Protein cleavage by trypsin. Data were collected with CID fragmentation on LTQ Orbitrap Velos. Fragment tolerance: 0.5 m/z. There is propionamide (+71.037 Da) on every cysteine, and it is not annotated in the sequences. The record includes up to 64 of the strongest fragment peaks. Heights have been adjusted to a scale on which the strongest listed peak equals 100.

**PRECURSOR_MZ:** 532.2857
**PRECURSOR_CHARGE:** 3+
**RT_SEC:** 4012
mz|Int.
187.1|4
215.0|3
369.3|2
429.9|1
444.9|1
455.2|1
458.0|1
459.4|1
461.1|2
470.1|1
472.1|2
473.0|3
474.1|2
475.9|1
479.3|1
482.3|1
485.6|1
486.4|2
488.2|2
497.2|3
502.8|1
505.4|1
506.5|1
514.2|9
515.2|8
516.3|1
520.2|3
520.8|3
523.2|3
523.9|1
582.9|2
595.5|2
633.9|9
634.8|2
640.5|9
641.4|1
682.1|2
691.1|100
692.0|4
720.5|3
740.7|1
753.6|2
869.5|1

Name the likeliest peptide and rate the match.
DVTDEDIVLILGHR
Match confidence: 0.99

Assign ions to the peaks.
691.1,y12 2+
640.5,y11 2+
187.1,a2
215.0,b2